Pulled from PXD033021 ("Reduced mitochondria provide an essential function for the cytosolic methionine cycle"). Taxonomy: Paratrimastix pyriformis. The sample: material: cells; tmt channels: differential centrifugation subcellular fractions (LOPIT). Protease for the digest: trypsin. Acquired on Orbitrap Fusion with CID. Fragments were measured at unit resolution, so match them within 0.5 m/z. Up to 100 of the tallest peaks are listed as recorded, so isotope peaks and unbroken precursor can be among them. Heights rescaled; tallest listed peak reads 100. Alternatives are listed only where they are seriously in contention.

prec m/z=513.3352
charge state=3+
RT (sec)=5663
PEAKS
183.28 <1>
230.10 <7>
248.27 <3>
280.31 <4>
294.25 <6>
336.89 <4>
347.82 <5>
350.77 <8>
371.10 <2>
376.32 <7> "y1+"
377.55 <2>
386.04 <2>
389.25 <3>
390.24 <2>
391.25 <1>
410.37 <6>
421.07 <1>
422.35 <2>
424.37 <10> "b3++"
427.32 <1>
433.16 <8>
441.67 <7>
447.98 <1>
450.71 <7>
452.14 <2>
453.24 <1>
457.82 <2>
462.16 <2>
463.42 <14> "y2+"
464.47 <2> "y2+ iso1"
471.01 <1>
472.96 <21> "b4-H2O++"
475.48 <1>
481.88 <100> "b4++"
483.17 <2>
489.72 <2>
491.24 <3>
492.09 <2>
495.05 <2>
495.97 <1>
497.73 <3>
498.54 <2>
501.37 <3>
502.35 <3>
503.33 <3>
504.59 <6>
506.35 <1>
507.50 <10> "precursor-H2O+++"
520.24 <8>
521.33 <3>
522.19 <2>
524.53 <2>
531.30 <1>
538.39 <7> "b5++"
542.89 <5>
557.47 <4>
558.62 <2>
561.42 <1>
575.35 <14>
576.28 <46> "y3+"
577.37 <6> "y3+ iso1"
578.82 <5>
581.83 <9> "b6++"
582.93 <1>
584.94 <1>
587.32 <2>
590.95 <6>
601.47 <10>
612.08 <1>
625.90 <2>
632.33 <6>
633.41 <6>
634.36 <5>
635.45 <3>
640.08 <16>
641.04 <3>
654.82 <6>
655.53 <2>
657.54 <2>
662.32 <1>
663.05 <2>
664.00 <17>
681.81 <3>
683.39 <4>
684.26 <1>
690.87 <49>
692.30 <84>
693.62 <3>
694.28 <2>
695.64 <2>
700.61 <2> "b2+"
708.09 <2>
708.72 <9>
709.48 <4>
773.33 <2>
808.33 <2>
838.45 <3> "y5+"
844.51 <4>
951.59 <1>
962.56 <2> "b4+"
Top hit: [+229.1629]-K[+229.1629]LFN[+0.9840]LSK[+229.1629]
Posterior probability: 95%
Theoretical neutral mass: 1536.9848 Da; Intensity explained: 35%; Bonds covered: 5 of 6; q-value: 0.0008; From protein: 40S ribosomal protein S6 (PAPYR_10162, A0ABQ8UC79); Residues: 143-149; Residues whose order the peaks leave open: K1-L2